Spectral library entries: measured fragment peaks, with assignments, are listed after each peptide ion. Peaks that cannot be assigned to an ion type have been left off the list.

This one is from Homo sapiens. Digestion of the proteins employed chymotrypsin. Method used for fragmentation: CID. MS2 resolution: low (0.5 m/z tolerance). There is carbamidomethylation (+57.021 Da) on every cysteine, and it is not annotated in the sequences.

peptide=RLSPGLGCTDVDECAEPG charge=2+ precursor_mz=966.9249
881.08 <100> (b16(2+))
1760.79 <22> (b16)
871.90 <22> (b16-H2O(2+))
816.48 <8> (b15(2+))
1761.81 <8> (b16 M+1)
1156.59 <8> (b11)
1400.70 <5> (b13)
1631.75 <4> (b15)
780.95 <4> (b14(2+))
1576.64 <4> (y15)
1271.63 <3> (b12)
929.52 <3> (b17(2+))
624.43 <3> (b6)
1404.54 <3> (y13-H2O)
1057.52 <3> (b10)
357.27 <2> (b3)
942.50 <2> (b9)
1560.70 <2> (b14)
1157.56 <2> (b11 M+1)
841.47 <1> (b8)
1632.80 <1> (b15 M+1)
P(correct): 99%

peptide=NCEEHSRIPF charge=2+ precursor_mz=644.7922
1026.48 <100> (b8)
263.23 <50> (y2)
457.39 <33> (b7(2+))
1027.45 <29> (b8 M+1)
756.43 <25> (y6)
513.92 <25> (b8(2+))
619.40 <23> (y5)
562.45 <18> (b9(2+))
1009.46 <16> (b8-NH3)
913.38 <16> (b7)
885.48 <14> (y7)
1014.55 <14> (y8)
757.33 <11> (b6)
635.79 <10> (precursor-H2O(2+))
587.97 <10> (y9(2+))
532.39 <10> (y4)
670.29 <9> (b5)
998.50 <8> (a8)
533.25 <7> (b4)
275.15 <7> (b2)
505.19 <6> (a4)
376.29 <5> (y3)
404.19 <4> (b3)
620.38 <4> (y5 M+1)
1010.48 <4> (b8-NH3 M+1)
914.36 <4> (b7 M+1)
1015.57 <4> (y8 M+1)
886.49 <3> (y7 M+1)
498.85 <3> (y8-H2O(2+))
P(correct): 99%

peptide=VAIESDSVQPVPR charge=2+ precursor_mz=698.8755
468.33 <100> (y4)
929.47 <67> (b9)
596.32 <51> (y5)
1125.59 <45> (b11)
689.96 <42> (precursor-H2O(2+))
272.16 <32> (y2)
801.42 <31> (b8)
984.49 <24> (y9)
614.02 <23> (y11(2+))
413.29 <20> (b4)
783.42 <18> (b8-H2O)
1113.60 <15> (y10)
897.52 <14> (y8)
930.48 <13> (b9 M+1)
911.44 <13> (b9-H2O)
782.47 <12> (y7)
1126.62 <11> (b11 M+1)
1107.63 <9> (b11-H2O)
615.34 <9> (b6)
784.51 <8> (b8-H2O M+1)
469.27 <8> (y4 M+1)
P(correct): 99%